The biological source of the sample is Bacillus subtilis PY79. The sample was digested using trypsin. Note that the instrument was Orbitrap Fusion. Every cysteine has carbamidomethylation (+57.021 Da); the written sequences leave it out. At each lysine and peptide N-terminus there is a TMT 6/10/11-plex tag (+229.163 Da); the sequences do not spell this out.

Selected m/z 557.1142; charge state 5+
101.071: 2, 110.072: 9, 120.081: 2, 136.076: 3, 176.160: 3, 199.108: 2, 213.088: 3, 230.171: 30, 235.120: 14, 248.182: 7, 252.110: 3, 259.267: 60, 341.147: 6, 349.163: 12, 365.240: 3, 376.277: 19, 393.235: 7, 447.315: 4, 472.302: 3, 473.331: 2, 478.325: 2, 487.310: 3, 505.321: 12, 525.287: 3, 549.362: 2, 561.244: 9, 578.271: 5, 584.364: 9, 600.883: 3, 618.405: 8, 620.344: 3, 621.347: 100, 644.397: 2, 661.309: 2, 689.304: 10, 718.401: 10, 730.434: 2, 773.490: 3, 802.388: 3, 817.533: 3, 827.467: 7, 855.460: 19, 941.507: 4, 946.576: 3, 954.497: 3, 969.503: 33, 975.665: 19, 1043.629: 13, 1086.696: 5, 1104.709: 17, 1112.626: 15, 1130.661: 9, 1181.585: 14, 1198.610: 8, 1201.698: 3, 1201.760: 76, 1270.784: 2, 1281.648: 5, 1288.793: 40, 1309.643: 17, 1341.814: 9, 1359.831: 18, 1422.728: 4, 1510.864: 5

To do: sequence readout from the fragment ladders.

Precursor m/z 557.1142, charge 5+, neutral mass 2780.535 Da.

Reading from the C-terminal end, the y series starts at water plus a proton (19.018):
y1 376.277: +357.259 = K(+229.16)
y2 505.321: +129.044 = E
y3 618.405: +113.084 = L/I
y4 975.665: +357.260 = K(+229.16)
y5 1104.709: +129.044 = E
y6 1201.760: +97.051 = P
y7 1288.793: +87.033 = S
y8 1359.831: +71.038 = A
Gap from the last y ion to MH+: 1421.71 = a gap that this step does not resolve

Series: b; read from: N-terminus; start: a proton (1.007):
b1 393.235: +392.228 = Y with the terminal +229.16
b3 621.347: +228.112 = a gap consistent with D + L/I, or E + V, or M + P
b4 718.401: +97.054 = P
b5 855.460: +137.059 = H
b6 969.503: +114.043 = N
b8 1181.585: +212.082 = a gap consistent with D + P
b9 1309.643: +128.058 = Q
b10 1422.728: +113.085 = L/I

Together the steps give Y[228.112 Da]PHN[212.082 Da]QLASPEKLEK, with each open stretch written as its mass. Each L may be isoleucine.

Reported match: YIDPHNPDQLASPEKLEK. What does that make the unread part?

The gap of 228.112 is ID, calculated 228.111.
The gap of 212.082 is PD, calculated 212.080.
Total: 2780.532 Da calculated, 2780.535 Da from the precursor.

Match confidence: 99%
Ion assignments:
621.35 b3
1201.76 y6
1288.79 y7
969.50 b6
230.17 cleaved tag
376.28 y1
855.46 b5
975.67 y4
1359.83 y8
1309.64 b9
1104.71 y5
235.12 internal PH
1181.59 b8
349.16 internal PHN
505.32 y2
718.40 b4
689.30 internal PHNPDQ
110.07 imm. H
1341.81 y8-18
561.24 internal PHNPD
584.36 internal PEK
618.41 y3
393.24 b1
827.47 a5
341.15 internal PDQ
1281.65 a9
1086.70 y5-18
941.51 a6
1422.73 b10
136.08 imm. Y
487.31 y2-18
213.09 internal DP
365.24 a1
252.11 internal HN
478.33 a2
101.07 imm. Q
1270.78 y7-18